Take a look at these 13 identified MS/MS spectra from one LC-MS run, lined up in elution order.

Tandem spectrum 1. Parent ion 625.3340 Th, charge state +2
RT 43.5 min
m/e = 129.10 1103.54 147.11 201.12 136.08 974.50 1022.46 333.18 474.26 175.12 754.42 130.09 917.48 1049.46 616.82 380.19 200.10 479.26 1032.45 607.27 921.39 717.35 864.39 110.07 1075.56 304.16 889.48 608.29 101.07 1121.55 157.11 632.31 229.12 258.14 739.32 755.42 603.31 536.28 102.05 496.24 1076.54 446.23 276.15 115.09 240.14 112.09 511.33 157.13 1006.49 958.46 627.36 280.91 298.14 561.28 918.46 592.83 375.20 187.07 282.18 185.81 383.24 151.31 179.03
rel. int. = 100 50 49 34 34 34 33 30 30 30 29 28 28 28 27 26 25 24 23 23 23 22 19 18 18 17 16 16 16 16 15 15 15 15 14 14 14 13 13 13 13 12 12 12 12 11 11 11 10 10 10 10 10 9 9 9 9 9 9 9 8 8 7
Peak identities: 101.07 = Imm-Q; 102.05 = Imm-E; 112.09 = Imm-R-NH3; 129.10 = y1-H2O; 130.09 = y1-NH3; 136.08 = Imm-Y; 147.11 = y1; 258.14 = y2-H2O; 276.15 = y2; 333.18 = y3; 496.24 = y4; 511.33 = b4; 607.27 = y5-NH3; 616.82 = precursor-NH3^2+; 739.32 = y6; 754.42 = b6; 889.48 = a7; 917.48 = b7; 974.50 = b8; 1076.54 = y9-NH3; 1103.54 = b9
Assignment: RQLIDQYGEK
Posterior probability: 0.99
Order not shown by the fragments: R1-I4, D5-Q6

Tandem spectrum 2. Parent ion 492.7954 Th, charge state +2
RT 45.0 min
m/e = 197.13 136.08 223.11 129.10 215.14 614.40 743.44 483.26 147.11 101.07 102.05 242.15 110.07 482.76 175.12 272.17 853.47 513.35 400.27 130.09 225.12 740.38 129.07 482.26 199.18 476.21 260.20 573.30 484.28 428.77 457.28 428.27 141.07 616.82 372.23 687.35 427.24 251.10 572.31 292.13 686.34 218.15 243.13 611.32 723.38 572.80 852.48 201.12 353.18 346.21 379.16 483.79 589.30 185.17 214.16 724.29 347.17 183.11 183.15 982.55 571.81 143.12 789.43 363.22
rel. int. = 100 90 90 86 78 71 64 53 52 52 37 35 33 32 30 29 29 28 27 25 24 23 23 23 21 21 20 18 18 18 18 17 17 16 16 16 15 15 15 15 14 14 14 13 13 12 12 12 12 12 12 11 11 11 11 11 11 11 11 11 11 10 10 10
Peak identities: 101.07 = a2; 102.05 = Imm-E; 129.07 = b2; 175.12 = y1; 214.16 = a3; 242.15 = b3; 272.17 = y2; 353.18 = b4-H2O; 363.22 = y6-H2O^2+; 372.23 = y6^2+; 400.27 = y3; 428.77 = y7^2+; 457.28 = y8^2+; 483.79 = precursor-H2O^2+; 513.35 = y4; 614.40 = y5; 743.44 = y6
Assignment: AGLETLKPR
Posterior probability: 0.99
Order not shown by the fragments: none

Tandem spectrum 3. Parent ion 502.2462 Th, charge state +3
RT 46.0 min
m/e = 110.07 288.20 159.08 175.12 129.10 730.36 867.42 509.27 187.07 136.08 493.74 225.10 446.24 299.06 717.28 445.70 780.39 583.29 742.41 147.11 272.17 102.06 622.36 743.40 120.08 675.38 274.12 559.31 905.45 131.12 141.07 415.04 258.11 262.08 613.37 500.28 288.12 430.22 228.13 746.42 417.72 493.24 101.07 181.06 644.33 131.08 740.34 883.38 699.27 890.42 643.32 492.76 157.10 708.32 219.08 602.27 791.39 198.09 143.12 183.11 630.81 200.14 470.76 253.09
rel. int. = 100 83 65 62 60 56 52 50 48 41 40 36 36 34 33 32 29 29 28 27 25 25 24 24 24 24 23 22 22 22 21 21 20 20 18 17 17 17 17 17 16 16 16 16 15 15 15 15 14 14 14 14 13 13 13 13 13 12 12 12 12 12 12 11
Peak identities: 101.07 = Imm-Q; 110.07 = Imm-H; 120.08 = Imm-F; 129.10 = y1-H2O; 147.11 = y1; 183.11 = y3^2+; 446.24 = y9-NH3^2+; 509.27 = y5; 622.36 = y6; 883.38 = b9
Assignment: GPHM[Oxidation]ASTGQIGSAFK
Posterior probability: 0.90
Order not shown by the fragments: G1-Q9, G11-S12, A13-F14

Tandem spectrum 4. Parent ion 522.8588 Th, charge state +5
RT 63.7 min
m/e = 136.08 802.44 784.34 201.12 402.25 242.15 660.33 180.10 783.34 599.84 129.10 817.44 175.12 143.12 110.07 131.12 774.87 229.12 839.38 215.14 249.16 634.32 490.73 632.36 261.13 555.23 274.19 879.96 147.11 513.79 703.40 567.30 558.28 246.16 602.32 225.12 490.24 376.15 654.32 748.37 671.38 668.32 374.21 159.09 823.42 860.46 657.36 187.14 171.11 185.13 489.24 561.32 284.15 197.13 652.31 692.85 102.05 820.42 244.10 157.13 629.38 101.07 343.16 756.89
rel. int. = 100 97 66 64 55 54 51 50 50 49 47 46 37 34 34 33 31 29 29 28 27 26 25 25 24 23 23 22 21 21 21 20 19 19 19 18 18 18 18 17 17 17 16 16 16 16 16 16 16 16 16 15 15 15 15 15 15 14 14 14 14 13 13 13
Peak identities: 102.05 = Imm-E; 110.07 = Imm-H; 136.08 = Imm-Y; 175.12 = y1; 246.16 = y2; 284.15 = y5^2+; 567.30 = y5; 652.31 = y11^2+; 657.36 = b6; 774.87 = y14^2+; 820.42 = b7; 839.38 = y15^2+
Assignment: VSYPPIYIESSANDDRVHPSHAR
Posterior probability: 0.90
Order not shown by the fragments: V1-I6, S10-A12, N13-H18, P19-H21
Probable co-eluting peptide: LM[Oxidation]DIGC[Carbamidomethyl]YR (2+), giving 261.13 = b2; 376.15 = b3; 489.24 = b4; 555.23 = y4; 668.32 = y5; 783.34 = y6

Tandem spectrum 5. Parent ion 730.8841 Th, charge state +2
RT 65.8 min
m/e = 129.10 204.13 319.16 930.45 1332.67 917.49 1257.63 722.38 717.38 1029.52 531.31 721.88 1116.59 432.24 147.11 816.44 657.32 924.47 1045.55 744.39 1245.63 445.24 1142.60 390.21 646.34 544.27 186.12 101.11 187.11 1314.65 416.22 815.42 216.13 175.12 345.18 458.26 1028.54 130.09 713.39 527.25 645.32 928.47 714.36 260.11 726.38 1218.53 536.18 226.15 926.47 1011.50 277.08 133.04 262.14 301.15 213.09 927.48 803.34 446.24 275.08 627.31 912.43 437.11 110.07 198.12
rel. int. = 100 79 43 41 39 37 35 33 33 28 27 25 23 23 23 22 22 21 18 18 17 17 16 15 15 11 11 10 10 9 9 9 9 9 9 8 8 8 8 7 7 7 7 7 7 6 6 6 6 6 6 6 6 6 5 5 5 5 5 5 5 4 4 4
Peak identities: 101.11 = a1; 129.10 = y1-H2O; 130.09 = y1-NH3; 147.11 = y1; 186.12 = y2-H2O; 187.11 = y2-NH3; 198.12 = b2-H2O; 204.13 = y2; 216.13 = b2; 301.15 = y3-H2O; 319.16 = y3; 345.18 = b3; 416.22 = b4; 432.24 = y4; 527.25 = b5-NH3; 531.31 = y5; 544.27 = b5; 627.31 = b6-H2O; 645.32 = b6; 646.34 = y6; 717.38 = y7; 721.88 = precursor-H2O^2+; 722.38 = precursor-NH3^2+; 726.38 = b7-H2O; 744.39 = b7; 815.42 = b8; 816.44 = y8; 917.49 = y9; 930.45 = b9; 1011.50 = b10-H2O; 1029.52 = b10; 1045.55 = y10; 1116.59 = y11; 1142.60 = b11; 1245.63 = y12; 1257.63 = b12; 1314.65 = b13; 1332.67 = y13
Assignment: KSEAQTVADVLDGK
Posterior probability: 0.99
Order not shown by the fragments: none

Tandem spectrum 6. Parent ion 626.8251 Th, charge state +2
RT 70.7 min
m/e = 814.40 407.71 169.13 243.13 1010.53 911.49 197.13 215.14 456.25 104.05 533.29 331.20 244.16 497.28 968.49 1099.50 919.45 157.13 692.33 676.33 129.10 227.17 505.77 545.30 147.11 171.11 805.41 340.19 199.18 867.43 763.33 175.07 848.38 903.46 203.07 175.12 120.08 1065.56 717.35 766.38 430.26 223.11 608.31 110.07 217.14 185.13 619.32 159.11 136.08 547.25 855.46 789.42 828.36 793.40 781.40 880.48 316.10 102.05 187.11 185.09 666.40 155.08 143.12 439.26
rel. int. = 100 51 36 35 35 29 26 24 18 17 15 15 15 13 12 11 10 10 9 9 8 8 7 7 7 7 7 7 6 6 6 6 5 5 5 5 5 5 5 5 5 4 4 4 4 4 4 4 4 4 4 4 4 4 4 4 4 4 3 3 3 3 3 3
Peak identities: 102.05 = Imm-E; 175.12 = y1; 215.14 = a2; 243.13 = b2; 340.19 = b3; 407.71 = y8^2+; 439.26 = b4; 505.77 = y10^2+; 547.25 = y5; 717.35 = y7; 814.40 = y8; 1010.53 = y10
Assignment: LEPVPGIEEGGR
Posterior probability: 0.90
Order not shown by the fragments: L1-E2, G6-I7, E8-G11
Probable co-eluting peptide: DSMNLM[Oxidation]DVSPK (2+), giving 147.11 = y1; 203.07 = b2; 244.16 = y2; 331.20 = y3; 430.26 = y4; 545.30 = y5; 692.33 = y6; 805.41 = y7; 919.45 = y8

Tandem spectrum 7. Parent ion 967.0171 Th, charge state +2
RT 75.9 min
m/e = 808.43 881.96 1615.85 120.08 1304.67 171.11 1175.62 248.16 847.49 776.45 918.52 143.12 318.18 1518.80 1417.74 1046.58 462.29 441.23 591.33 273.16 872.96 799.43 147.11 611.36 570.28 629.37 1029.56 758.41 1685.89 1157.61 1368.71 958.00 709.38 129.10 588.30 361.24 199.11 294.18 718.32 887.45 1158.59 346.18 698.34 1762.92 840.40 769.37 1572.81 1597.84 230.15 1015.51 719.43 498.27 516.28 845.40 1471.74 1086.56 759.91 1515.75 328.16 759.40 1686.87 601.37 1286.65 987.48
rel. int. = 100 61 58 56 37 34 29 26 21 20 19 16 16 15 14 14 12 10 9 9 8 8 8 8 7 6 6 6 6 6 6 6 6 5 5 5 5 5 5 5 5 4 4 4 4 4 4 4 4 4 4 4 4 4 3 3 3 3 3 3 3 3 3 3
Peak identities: 120.08 = Imm-F; 129.10 = y1-H2O; 143.12 = a2; 147.11 = y1; 171.11 = b2; 199.11 = PT internal; 230.15 = y2-H2O; 248.16 = y2; 318.18 = b3; 328.16 = FPT-H2O internal; 346.18 = FPT internal; 361.24 = y3; 441.23 = PTLE internal; 462.29 = y4; 498.27 = b5-H2O; 516.28 = b5; 591.33 = y5; 601.37 = a6; 611.36 = b6-H2O; 629.37 = b6; 698.34 = PTLEEQ internal; 709.38 = y13^2+; 719.43 = y6; 758.41 = b7; 759.91 = y14^2+; 776.45 = y7; 799.43 = y15-H2O^2+; 808.43 = y15^2+; 847.49 = y8; 872.96 = y16-H2O^2+; 881.96 = y16^2+; 887.45 = b8; 918.52 = y9; 1015.51 = b9; 1029.56 = y10-NH3; 1046.58 = y10; 1086.56 = b10; 1157.61 = y11-H2O; 1158.59 = y11-NH3; 1175.62 = y11; 1286.65 = y12-H2O; 1304.67 = y12; 1417.74 = y13; 1471.74 = b14; 1518.80 = y14; 1597.84 = y15-H2O; 1615.85 = y15; 1762.92 = y16
Assignment: AVFPTLEEQAAGKETITK
Posterior probability: 0.99
Order not shown by the fragments: A1-V2

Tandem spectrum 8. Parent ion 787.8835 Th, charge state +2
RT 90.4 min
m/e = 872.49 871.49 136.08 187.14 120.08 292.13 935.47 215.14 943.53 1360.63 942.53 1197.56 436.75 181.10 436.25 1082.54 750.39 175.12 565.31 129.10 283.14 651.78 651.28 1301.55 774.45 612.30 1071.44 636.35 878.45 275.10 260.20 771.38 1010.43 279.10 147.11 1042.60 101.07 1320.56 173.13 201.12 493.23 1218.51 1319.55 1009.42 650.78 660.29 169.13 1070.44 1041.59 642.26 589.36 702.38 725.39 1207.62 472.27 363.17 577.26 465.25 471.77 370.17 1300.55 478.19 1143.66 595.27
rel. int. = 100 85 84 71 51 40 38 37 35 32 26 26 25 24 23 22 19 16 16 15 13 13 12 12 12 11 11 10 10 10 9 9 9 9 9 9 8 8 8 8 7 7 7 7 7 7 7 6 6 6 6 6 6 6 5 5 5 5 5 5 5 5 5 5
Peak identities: 101.07 = Imm-Q; 120.08 = Imm-F; 136.08 = Imm-Y; 175.12 = y1; 187.14 = a2; 215.14 = b2; 493.23 = b4; 565.31 = y5; 636.35 = y6; 750.39 = y7; 878.45 = y8; 935.47 = y9; 1082.54 = y10; 1197.56 = y11; 1360.63 = y12
Assignment: TIYDFGQNAGGYIR
Posterior probability: 0.99
Order not shown by the fragments: T1-I2, G10-I13
Probable co-eluting peptide: YQADYKDDAFTVAPGQSIELK (3+), giving 147.11 = y1; 260.20 = y2; 292.13 = b2; 363.17 = b3; 478.19 = b4; 589.36 = y5; 871.49 = y8; 942.53 = y9; 1041.59 = y10; 1070.44 = b9

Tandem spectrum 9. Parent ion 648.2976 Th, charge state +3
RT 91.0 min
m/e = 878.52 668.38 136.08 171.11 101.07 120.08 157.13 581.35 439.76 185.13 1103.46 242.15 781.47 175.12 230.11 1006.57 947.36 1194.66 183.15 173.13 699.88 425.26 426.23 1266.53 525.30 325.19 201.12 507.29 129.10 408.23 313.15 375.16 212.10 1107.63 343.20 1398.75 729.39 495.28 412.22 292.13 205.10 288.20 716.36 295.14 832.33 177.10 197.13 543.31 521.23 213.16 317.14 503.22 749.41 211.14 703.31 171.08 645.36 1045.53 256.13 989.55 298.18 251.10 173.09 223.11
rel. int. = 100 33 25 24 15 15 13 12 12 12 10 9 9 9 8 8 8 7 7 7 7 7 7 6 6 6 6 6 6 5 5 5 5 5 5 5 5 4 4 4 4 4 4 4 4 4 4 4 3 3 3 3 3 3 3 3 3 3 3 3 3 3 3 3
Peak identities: 136.08 = Imm-Y; 157.13 = a2; 175.12 = y1; 185.13 = b2; 703.31 = y5; 832.33 = y6; 947.36 = y7; 1103.46 = y9; 1266.53 = y10
Assignment: IAYSLEYGVDEMEMHR
Posterior probability: 0.90
Order not shown by the fragments: I1-A2, Y3-E6, G8-V9, M12-H15
Probable co-eluting peptide: LGATTVGFSTQPLSGVHLR (3+), giving 171.11 = b2; 242.15 = b3; 288.20 = y2; 343.20 = b4; 425.26 = y3; 543.31 = b6; 581.35 = y5; 668.38 = y6; 781.47 = y7; 878.52 = y8; 1006.57 = y9; 1107.63 = y10; 1194.66 = y11; 1398.75 = y13

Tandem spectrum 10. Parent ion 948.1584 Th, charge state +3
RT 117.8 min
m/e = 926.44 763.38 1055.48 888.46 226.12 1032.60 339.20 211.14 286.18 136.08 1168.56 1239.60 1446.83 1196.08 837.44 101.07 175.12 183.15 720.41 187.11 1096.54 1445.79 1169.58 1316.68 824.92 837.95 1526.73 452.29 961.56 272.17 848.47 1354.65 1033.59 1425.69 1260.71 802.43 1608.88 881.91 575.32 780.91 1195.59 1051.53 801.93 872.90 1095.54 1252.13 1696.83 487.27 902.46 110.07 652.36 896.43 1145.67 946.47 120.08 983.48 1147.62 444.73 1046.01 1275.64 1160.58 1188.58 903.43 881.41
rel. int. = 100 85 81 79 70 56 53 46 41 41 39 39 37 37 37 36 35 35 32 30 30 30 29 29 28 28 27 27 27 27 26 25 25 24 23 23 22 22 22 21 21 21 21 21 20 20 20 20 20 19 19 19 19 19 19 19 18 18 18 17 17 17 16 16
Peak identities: 101.07 = Imm-Q; 110.07 = Imm-H; 136.08 = Imm-Y; 175.12 = y1; 183.15 = a2; 211.14 = b2; 226.12 = PQ internal; 339.20 = b3; 452.29 = b4; 575.32 = y5; 652.36 = b6; 763.38 = y7; 801.93 = b16^2+; 837.44 = b17^2+; 926.44 = y8; 1046.01 = y20^2+; 1055.48 = y9; 1095.54 = y21^2+; 1160.58 = b23-H2O^2+; 1168.56 = y10; 1169.58 = b23^2+; 1195.59 = y23^2+; 1196.08 = y23^2+ 13C; 1239.60 = y11; 1252.13 = y24^2+; 1275.64 = b25-H2O^2+; 1354.65 = y12; 1425.69 = y13; 1526.73 = y14; 1696.83 = y16
Assignment: IPQLAEVSIGHGLTADALEYGMAETVR with an M+1 precursor
Posterior probability: 0.90
Order not shown by the fragments: I1-P2, A5-E6, S8-H11, G12-L13, G21-M22, E24-V26
Probable co-eluting peptide: SVVYGQDIAIEALSTSIK (2+), giving 187.11 = b2; 286.18 = b3; 848.47 = y8; 961.56 = y9; 1032.60 = y10; 1145.67 = y11; 1260.71 = y12

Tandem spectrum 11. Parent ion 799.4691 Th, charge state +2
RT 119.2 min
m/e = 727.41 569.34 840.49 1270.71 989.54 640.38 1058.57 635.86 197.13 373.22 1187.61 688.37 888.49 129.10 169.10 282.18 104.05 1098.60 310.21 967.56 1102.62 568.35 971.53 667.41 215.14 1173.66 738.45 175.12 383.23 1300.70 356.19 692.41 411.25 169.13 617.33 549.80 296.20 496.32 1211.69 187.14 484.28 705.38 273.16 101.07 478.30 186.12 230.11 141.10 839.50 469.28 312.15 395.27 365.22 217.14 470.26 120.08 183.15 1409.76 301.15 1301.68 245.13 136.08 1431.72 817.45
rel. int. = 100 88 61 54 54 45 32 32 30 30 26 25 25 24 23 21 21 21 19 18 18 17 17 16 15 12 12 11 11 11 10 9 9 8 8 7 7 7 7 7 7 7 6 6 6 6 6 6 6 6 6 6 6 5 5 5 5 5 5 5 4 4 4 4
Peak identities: 175.12 = y1; 187.14 = a2; 197.13 = b2-H2O; 215.14 = b2; 282.18 = LPA internal; 310.21 = b3-H2O; 383.23 = TLPA internal; 395.27 = LPAI internal; 470.26 = PAITS internal; 478.30 = b5-H2O; 496.32 = b5; 617.33 = y6; 635.86 = y13^2+; 688.37 = y7; 692.41 = y14^2+; 888.49 = y9; 971.53 = y10-H2O; 989.54 = y10; 1102.62 = y11; 1173.66 = y12; 1270.71 = y13
Assignment: ITLPAITSIANSLGAR
Posterior probability: 0.99
Order not shown by the fragments: I1-T2, S8-I9, N11-A15
Probable co-eluting peptide: SGKPVVVATQMLESMISAPVPTR (3+), giving 273.16 = b3; 373.22 = y3; 469.28 = b5; 568.35 = b6; 569.34 = y5; 640.38 = y6; 667.41 = b7; 727.41 = y7; 738.45 = b8; 839.50 = b9; 840.49 = y8; 967.56 = b10; 1058.57 = y10; 1098.60 = b11; 1187.61 = y11; 1211.69 = b12; 1300.70 = y12; 1431.72 = y13

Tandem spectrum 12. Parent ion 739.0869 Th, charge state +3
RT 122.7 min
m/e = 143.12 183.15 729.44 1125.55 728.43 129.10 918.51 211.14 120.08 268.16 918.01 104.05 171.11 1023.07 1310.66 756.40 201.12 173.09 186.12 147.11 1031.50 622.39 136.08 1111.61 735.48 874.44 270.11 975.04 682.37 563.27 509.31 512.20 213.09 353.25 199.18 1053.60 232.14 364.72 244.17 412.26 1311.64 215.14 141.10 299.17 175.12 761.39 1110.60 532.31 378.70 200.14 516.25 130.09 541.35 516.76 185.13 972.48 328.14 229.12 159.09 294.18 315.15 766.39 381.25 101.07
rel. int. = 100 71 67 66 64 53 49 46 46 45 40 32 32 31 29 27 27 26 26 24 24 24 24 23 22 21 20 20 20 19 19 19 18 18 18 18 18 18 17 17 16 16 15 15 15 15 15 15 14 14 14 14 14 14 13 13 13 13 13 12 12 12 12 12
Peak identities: 101.07 = Imm-Q; 120.08 = Imm-F; 129.10 = y1-H2O; 130.09 = y1-NH3; 143.12 = a2; 147.11 = y1; 171.11 = b2; 268.16 = b3; 294.18 = y2; 299.17 = GLQ internal; 353.25 = a4; 381.25 = b4; 412.26 = LGLQ internal; 509.31 = PLGLQ internal; 563.27 = y9^2+; 622.39 = PLGLQL internal; 766.39 = y6; 918.01 = y16^2+; 918.51 = y16^2+ 13C; 1023.07 = y18^2+; 1125.55 = y9; 1310.66 = y11
Assignment: GLPLGLQLIGKPFDEETLFK
Posterior probability: 0.90
Order not shown by the fragments: G1-L2, G5-I9, G10-K11, P12-D14, E15-L18

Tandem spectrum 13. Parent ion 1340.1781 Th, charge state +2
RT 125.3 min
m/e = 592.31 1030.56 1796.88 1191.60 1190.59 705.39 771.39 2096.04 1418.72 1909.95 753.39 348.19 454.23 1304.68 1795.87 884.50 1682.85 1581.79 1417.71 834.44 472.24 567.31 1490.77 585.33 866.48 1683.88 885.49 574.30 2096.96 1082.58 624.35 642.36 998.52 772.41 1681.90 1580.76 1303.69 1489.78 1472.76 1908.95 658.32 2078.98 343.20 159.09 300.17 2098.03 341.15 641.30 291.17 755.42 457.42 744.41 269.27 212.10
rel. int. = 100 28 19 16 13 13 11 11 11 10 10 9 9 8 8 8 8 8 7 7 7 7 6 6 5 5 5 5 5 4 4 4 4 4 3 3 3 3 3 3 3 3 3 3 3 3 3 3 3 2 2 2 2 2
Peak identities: 159.09 = Imm-W; 291.17 = y3; 348.19 = y4; 454.23 = b5-H2O; 472.24 = b5; 567.31 = b6-H2O; 574.30 = y6-H2O; 585.33 = b6; 592.31 = y6; 705.39 = y7; 753.39 = b7-H2O; 771.39 = b7; 834.44 = y8; 866.48 = b8-H2O; 884.50 = b8; 998.52 = b9; 1030.56 = y10; 1190.59 = y11; 1191.60 = y11 13C; 1303.69 = y12; 1417.71 = y13; 1418.72 = y13 13C; 1472.76 = b13-NH3; 1489.78 = b13; 1580.76 = y14; 1795.87 = y16; 1908.95 = y17
Assignment: LEAGTLWINTYNLC[Carbamidomethyl]PVEIPFGGSK
Posterior probability: 0.99
Order not shown by the fragments: L1-T5, P15-V16, P19-F20, G22-K24

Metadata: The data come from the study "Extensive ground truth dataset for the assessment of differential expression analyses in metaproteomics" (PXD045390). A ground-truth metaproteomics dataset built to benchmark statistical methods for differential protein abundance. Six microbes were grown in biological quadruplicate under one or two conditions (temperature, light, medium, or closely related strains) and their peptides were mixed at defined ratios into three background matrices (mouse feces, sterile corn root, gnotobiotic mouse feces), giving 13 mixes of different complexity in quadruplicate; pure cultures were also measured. Peptides were produced with trypsin as the protease. Fragmentation by HCD; spectra measured on Orbitrap Exploris 480.